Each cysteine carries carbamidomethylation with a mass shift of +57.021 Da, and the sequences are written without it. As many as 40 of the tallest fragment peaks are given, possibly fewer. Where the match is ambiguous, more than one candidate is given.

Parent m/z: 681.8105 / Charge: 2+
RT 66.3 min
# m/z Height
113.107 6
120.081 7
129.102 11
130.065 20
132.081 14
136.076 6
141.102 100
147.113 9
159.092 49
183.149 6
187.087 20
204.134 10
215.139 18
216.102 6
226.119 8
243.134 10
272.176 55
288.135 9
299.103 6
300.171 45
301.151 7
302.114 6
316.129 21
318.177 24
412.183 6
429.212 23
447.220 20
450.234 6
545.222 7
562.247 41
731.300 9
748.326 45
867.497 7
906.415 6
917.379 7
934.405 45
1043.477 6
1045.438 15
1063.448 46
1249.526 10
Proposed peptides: {"IWEWWDENGK": 0.99}
Mods: none | Calculated monoisotopic mass: 1361.6041 Da | Intensity explained: 66% | Cleavages seen: 9 of 9 | Neutral mass: 1361.606 Da
Identified fragments:
- y1-H2O, 129.102
- y1, 147.113
- imm. W, 159.092
- y2, 204.134
- a2, 272.176
- internal WE-CO, 288.135
- b2, 300.171
- y3-NH3, 301.151
- internal WD, 302.114
- internal WE, 316.129
- y3, 318.177
- b3, 429.212
- y4, 447.220
- y5-NH3, 545.222
- y5, 562.247
- y6-NH3, 731.300
- y6, 748.326
- y7-NH3, 917.379
- y7, 934.405
- b7, 1045.438
- y8, 1063.448
- y9, 1249.526

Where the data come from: Digest: trypsin. MS2 spectra: HCD, acquired on Orbitrap Exploris 480.